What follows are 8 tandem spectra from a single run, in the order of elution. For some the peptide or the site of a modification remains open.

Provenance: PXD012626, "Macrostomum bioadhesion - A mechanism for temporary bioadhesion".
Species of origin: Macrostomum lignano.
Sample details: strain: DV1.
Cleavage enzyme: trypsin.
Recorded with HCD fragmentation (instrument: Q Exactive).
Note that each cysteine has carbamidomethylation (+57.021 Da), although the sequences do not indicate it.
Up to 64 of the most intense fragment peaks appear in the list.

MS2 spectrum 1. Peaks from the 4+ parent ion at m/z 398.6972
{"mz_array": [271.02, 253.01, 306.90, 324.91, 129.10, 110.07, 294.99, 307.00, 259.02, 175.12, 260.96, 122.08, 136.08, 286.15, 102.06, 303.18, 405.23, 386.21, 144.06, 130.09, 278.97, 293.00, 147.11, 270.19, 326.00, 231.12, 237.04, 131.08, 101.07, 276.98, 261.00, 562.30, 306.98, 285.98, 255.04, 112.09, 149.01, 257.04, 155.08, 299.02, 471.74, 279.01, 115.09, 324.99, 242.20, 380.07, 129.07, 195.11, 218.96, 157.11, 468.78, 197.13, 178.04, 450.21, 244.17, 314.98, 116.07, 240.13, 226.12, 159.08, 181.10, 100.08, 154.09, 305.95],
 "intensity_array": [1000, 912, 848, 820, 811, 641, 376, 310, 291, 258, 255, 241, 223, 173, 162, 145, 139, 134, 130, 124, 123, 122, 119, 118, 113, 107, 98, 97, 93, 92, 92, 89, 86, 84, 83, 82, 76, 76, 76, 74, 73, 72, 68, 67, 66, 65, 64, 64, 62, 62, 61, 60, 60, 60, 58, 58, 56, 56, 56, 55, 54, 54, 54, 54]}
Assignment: RIYEKHDEAM[+15.9949]QR
Posterior probability: 0.85
Calculated mass: 1590.7573 Da
Precursor error: +1.5 ppm
Intensity explained: 22%
Fragment matches: 110.07 = imm. H; 175.12 = y(1); 136.08 = imm. Y; 286.15 = y(2)-NH3; 102.06 = imm. E; 303.18 = y(2); 405.23 = b(6)-H2O²⁺; 386.21 = y(3)-CH4SO; 270.19 = b(2); 101.07 = imm. Q; 562.30 = b(4); 112.09 = imm. R-NH3; 471.74 = b(7)²⁺; 242.20 = a(2); 157.11 = y(1)-H2O; 450.21 = y(3)

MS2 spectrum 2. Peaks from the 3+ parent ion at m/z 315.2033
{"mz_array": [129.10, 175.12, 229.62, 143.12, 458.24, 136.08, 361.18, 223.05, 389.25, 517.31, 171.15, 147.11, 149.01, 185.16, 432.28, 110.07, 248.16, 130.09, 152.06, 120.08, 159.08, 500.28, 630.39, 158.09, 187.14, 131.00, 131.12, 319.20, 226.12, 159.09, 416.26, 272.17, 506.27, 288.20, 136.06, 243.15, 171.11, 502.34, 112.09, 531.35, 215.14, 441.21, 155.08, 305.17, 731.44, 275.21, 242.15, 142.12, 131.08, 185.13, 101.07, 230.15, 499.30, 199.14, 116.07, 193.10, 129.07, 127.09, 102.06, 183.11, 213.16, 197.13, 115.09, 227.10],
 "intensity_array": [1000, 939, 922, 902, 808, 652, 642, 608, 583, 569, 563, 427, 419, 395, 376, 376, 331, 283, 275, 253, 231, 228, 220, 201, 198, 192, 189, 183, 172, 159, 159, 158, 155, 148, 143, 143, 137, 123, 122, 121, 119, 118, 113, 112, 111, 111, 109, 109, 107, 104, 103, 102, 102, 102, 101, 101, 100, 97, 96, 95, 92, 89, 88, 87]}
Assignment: VITGALNKK
Posterior probability: 0.90
Calculated mass: 942.5862 Da
Precursor error: +2.0 ppm
Intensity explained: 19%
Fragment matches: 129.10 = y(1)-H2O; 389.25 = y(3); 147.11 = y(1); 185.16 = a(2); 130.09 = y(1)-NH3; 630.39 = y(6); 502.34 = y(4); 731.44 = y(7); 275.21 = y(2); 213.16 = b(2)

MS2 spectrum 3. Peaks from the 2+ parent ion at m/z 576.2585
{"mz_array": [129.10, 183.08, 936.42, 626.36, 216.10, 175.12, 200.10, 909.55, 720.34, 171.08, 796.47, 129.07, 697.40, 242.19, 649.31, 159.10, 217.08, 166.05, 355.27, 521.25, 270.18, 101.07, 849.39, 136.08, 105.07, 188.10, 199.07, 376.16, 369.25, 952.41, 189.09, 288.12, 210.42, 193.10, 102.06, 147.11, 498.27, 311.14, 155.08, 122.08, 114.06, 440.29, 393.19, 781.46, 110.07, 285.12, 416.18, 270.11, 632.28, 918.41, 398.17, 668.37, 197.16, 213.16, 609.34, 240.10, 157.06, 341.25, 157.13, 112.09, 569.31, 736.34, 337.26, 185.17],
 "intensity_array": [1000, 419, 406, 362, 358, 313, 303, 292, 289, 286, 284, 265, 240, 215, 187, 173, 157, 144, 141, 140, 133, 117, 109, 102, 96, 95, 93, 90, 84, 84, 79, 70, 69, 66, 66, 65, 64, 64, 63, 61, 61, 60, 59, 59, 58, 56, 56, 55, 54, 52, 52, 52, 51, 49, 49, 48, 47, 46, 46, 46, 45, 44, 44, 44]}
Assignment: TNSECGQISR
Posterior probability: 0.75
Fragment matches: 936.42 = y(8); 216.10 = b(2); 175.12 = y(1); 720.34 = y(6); 101.07 = imm. Q; 849.39 = y(7); 188.10 = a(2); 199.07 = b(2)-NH3; 102.06 = imm. E; 285.12 = b(3)-H2O; 918.41 = y(8)-H2O; 112.09 = imm. R-NH3

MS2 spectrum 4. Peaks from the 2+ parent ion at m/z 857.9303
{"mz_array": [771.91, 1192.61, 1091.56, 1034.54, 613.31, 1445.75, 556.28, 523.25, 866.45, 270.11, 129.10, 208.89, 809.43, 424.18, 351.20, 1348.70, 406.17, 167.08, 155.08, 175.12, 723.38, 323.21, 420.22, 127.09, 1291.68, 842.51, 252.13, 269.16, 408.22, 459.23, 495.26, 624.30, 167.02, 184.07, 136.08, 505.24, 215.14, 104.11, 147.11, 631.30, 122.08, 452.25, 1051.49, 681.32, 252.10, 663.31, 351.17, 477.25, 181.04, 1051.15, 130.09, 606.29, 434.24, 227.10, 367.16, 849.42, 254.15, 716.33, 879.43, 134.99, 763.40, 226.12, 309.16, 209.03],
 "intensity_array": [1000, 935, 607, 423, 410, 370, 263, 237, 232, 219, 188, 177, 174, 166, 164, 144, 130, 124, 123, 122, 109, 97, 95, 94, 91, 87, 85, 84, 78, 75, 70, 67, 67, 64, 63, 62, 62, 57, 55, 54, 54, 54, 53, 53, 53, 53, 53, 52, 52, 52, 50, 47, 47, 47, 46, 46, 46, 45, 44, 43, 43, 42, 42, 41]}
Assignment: unknown

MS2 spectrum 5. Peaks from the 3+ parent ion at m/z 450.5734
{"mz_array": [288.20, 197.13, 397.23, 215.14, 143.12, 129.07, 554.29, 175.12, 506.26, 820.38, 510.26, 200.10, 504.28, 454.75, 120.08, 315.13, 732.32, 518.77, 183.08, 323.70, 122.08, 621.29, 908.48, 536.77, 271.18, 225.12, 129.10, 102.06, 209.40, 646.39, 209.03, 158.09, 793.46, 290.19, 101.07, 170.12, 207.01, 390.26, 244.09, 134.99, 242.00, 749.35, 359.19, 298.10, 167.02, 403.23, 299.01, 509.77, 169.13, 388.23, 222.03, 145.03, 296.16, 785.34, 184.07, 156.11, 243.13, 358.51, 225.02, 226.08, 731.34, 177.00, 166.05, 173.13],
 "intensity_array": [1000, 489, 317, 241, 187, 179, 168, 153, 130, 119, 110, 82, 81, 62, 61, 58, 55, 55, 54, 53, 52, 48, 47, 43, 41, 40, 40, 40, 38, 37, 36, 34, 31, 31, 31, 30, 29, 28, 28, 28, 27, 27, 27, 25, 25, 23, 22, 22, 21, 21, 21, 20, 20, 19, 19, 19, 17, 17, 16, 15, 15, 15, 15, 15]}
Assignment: unassigned

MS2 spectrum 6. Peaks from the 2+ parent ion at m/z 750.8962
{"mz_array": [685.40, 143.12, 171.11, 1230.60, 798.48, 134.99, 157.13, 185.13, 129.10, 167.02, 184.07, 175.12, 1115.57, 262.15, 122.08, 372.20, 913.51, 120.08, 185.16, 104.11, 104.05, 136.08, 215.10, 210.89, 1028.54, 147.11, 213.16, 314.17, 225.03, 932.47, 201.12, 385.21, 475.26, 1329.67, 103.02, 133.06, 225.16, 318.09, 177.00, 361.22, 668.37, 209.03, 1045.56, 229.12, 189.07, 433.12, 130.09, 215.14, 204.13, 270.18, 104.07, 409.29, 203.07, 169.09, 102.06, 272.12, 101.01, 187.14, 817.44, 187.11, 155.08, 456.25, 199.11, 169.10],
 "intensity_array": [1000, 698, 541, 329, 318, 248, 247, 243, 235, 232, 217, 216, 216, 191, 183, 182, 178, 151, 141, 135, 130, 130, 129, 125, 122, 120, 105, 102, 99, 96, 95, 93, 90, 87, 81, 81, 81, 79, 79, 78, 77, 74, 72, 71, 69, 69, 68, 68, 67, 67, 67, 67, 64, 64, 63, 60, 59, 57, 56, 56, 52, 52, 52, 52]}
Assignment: ALEAAIDSVNQELK
Posterior probability: 0.85
Calculated mass: 1499.7831 Da
Precursor error: -3.5 ppm
Intensity explained: 15%
Fragment matches: 157.13 = a(2); 185.13 = b(2); 129.10 = y(1)-H2O; 147.11 = y(1); 314.17 = b(3); 932.47 = y(8); 385.21 = b(4); 1045.56 = y(9); 130.09 = y(1)-NH3; 102.06 = imm. E; 817.44 = y(7); 456.25 = b(5)

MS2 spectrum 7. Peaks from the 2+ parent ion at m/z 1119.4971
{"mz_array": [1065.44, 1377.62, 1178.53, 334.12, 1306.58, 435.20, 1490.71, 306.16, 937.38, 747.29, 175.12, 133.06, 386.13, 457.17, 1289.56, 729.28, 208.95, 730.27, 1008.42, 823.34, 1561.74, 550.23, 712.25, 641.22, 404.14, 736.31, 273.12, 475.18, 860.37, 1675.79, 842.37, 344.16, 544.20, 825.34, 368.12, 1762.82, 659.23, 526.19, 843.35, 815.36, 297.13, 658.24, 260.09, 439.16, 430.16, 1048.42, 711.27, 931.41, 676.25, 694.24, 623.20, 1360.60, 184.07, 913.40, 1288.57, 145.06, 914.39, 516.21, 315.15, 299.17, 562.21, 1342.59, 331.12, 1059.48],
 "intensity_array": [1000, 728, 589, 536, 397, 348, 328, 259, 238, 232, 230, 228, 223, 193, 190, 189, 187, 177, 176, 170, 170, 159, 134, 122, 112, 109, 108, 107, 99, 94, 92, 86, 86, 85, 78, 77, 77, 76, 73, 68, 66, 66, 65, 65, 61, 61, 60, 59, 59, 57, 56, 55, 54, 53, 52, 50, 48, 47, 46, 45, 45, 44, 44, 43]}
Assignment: no peptide assigned

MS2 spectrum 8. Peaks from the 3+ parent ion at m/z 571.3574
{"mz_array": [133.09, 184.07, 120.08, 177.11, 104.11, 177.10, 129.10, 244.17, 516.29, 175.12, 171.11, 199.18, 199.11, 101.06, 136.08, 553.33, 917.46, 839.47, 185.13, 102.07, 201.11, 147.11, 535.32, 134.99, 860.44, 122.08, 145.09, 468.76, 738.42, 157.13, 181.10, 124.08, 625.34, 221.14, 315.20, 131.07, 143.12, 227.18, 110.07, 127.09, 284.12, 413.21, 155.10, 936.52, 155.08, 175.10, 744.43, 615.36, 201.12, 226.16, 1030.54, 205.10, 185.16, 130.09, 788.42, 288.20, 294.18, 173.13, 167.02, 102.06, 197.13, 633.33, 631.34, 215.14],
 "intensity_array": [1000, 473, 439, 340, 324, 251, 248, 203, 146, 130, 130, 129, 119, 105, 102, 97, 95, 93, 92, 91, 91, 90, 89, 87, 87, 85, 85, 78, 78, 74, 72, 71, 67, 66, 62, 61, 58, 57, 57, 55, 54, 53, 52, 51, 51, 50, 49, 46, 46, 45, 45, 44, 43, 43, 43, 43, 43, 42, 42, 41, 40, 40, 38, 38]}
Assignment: no confident match